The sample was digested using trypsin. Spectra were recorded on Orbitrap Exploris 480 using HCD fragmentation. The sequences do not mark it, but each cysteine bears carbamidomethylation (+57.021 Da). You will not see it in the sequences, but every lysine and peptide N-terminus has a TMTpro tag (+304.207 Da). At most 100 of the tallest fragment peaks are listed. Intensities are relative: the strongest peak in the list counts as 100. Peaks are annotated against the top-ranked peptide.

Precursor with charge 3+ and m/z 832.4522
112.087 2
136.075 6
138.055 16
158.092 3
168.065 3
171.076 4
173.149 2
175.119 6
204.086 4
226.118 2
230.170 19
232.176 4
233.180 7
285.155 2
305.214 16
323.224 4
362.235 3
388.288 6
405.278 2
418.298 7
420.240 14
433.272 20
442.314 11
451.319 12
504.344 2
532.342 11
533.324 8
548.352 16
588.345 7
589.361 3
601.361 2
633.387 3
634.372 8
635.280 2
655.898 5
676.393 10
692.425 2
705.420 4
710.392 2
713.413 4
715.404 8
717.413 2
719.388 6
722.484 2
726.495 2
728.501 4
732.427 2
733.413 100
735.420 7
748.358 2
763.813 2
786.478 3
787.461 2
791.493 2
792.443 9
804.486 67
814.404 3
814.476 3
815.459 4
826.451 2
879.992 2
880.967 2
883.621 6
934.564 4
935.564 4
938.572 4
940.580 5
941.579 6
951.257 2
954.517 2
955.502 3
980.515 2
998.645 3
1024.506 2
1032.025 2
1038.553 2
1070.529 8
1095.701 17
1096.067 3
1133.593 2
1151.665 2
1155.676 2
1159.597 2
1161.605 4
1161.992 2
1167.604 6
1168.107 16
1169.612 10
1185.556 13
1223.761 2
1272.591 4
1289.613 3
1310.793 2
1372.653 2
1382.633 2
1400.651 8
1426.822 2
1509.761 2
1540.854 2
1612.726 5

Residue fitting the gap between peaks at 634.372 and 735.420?
With a residue mass of 101.048, threonine (T) matches the gap of 101.048.

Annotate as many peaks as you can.
1095.701 y4, 548.352 y4²⁺, 305.214 whole tag, 420.240 b1, 1185.556 b8, 451.319 y1, 442.314 y2²⁺, 792.443 b5, 533.324 b2, 1070.529 b7, 634.372 b3, 1400.651 b10, 735.420 b4, 136.075 immonium Y, 883.621 y2, 655.898 y6²⁺, 1612.726 b12, 713.413 y7²⁺, 1272.591 b9, 955.502 b6, 998.645 y3, 1372.653 a10, 1382.633 b10-H2O, 1038.553 y13²⁺, 1223.761 y5, 1310.793 y6, 880.967 y10²⁺, 717.413 b4-H2O, 826.451 precursor-H2O³⁺, 1540.854 y8

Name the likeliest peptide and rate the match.
  DLTTGYDDSQPDKK (99%)

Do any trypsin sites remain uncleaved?
Uncut after K13; total 1.

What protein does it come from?
Phosphopentomutase (PGM2, Q96G03), residues 520 to 533.

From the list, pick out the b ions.
b1, b2, b3, b4, b5, b6, b7, b8, b9, b10 and b12.